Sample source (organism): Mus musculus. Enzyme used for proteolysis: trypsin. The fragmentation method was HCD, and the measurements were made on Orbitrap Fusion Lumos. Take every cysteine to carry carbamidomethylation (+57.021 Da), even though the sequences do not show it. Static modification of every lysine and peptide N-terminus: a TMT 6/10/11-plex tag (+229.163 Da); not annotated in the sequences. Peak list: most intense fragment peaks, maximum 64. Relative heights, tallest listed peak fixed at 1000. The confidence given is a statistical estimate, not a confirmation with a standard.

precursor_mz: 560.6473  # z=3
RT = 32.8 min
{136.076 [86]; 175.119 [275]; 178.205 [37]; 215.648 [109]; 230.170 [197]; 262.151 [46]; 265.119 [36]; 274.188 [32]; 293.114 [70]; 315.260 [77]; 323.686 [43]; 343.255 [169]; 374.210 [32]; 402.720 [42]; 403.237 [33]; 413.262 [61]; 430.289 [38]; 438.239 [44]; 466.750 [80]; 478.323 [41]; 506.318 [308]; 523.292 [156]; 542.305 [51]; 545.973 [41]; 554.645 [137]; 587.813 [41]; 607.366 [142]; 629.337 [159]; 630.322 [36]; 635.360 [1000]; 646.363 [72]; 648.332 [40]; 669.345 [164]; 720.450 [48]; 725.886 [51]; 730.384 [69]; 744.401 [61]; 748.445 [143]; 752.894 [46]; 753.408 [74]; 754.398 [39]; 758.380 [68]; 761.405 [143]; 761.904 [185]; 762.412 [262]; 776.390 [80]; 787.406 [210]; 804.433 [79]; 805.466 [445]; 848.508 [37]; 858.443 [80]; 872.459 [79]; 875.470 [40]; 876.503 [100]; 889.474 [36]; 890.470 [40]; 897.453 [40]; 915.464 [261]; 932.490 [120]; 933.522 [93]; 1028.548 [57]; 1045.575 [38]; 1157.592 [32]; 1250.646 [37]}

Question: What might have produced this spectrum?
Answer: LYEIGAGTSEVRR
Conf.: almost certain, 99%
Alternatives: none

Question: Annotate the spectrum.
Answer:
ion	m/z
Imm-Y	136.076
y1	175.119
y3^2	215.648
tag ion	230.170
int. YE-CO	265.119
int. YE	293.114
a1	315.260
y5^2	323.686
b1	343.255
y6^2	374.210
y7^2	402.720
y3-NH3	413.262
y3	430.289
y8^2	438.239
y9^2	466.750
a2	478.323
b2	506.318
y10^2	523.292
y4-NH3	542.305
precursor-H2O^3	554.645
y11^2	587.813
a3	607.366
y5-NH3	629.337
b3	635.360
y5	646.363
y12^2	669.345
a4	720.450
y6-NH3	730.384
b12-H2O^2	744.401
b4	748.445
b12^2	753.408
y7-NH3	787.406
y7	804.433
b5	805.466
a6	848.508
y8-NH3	858.443
y8	875.470
b6	876.503
y9-NH3	915.464
y9	932.490
b7	933.522
y10-NH3	1028.548
y10	1045.575
y11-NH3	1157.592
b10	1250.646

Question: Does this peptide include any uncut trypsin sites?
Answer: Missed after R12; count 1.

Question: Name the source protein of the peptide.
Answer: Isovaleryl-CoA dehydrogenase, mitochondrial (Ivd, Q9JHI5), residues 400 to 412.

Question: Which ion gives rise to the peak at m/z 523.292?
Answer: Peak m/z 523.292 -> y10^2: the last 10 residues (IGAGTSEVRR), charge 2+.